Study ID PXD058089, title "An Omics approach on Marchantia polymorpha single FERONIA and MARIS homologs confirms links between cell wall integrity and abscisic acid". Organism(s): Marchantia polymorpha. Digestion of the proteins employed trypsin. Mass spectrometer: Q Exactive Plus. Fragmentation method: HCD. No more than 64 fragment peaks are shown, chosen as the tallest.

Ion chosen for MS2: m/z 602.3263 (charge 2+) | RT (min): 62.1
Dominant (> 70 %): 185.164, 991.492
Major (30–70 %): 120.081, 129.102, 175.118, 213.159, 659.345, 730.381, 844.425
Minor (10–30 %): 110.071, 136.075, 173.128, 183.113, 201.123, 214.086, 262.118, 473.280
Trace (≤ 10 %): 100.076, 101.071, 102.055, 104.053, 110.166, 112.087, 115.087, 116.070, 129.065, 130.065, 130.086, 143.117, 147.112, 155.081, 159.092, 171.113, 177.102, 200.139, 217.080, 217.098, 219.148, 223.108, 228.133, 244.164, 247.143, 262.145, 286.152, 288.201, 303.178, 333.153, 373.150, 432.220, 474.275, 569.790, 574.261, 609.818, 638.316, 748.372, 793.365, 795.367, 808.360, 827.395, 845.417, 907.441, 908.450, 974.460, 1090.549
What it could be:
- IVFNAGEGLQR - confident
Mods: none; Explained intensity: 67%; Bond coverage: 8 of 10; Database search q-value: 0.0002; From protein: ribonuclease Z (Mp_7g11230, A0AAF6BYC6); Taxon: Marchantia polymorpha; Order not shown by the fragments: G6-E7, G8-L9
Annotated peaks: immonium Q at 101.07, immonium E at 102.06, immonium R-NH3 at 112.09, immonium F at 120.08, int(AG) at 129.07, int(GL-CO) at 143.12, int(GL) at 171.11, y(1) at 175.12, a(2) at 185.16, b(2) at 213.16, int(VF-CO) at 219.15, int(VF) at 247.14, int(FN) at 262.12, y(2)-NH3 at 286.15, y(2) at 303.18, int(FNA) at 333.15, int(VFNA) at 432.22, y(4) at 473.28, y(6) at 659.35, y(7) at 730.38, y(8)-NH3 at 827.40, y(8) at 844.43, y(9)-NH3 at 974.46, y(9) at 991.49, y(10) at 1090.55